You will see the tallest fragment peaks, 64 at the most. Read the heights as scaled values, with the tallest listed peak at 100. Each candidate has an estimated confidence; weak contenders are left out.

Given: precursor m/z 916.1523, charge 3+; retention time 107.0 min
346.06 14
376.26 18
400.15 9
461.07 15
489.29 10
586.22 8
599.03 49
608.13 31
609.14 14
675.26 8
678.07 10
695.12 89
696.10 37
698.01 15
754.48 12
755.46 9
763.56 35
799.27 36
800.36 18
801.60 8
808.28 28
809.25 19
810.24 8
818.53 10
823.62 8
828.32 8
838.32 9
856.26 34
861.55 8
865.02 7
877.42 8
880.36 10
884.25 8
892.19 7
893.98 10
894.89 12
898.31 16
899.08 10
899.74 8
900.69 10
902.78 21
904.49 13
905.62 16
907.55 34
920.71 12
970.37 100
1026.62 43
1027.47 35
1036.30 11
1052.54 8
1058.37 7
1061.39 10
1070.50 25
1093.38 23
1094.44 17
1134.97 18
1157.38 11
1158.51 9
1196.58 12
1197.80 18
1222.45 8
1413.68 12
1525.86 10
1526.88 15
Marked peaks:
346.06	y3
400.15	b2
461.07	y4
586.22	b3
608.13	y5
609.14	y5 iso1
678.07	y6-NH3
695.12	y6
696.10	y6 iso1
754.48	b12-H2O(2+)
763.56	b12(2+)
799.27	b5
800.36	b5 iso1
808.28	y7
809.25	y7 iso1
818.53	b13-H2O(2+)
856.26	b14(2+)
880.36	y16-H2O(2+)
920.71	b15(2+)
970.37	b16(2+)
1026.62	b17(2+)
1036.30	y9
1070.50	b18(2+)
1093.38	y10
1094.44	y10 iso1
1196.58	b9
1525.86	b12
ID: [TMT6plex]-AVWNVLGNLSEIQGEVLSFDGNR [firm]
Mods: a TMT 6/10/11-plex tag on the N-terminus
Chemical formula: C119[13C]4H193N32[15N]O38
Calculated monoisotopic mass: 2745.4289 Da
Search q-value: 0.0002
Taxon: Homo sapiens
Residues the ladder does not order: A1-V2, N4-V5, L6-L9, S10-I12, G21-R23

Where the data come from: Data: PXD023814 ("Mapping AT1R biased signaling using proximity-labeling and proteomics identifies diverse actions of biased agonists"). Material from Homo sapiens was analysed. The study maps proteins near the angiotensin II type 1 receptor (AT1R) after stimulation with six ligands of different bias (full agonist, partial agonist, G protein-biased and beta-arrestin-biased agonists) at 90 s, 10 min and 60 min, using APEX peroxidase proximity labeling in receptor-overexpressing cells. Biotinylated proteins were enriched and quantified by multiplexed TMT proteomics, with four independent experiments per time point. Sample conditions: material: cells (streptavidin-enriched proximity-labeled proteins); genotype: doxycycline-inducible AT1R-APEX overexpression; extract: biotin-streptavidin enrichment; method: TMT multiplexed labeling, Orbitrap. Proteolytic enzyme: trypsin. How were the ions fragmented? By CID. Expect fragment mass errors of up to 0.5 m/z.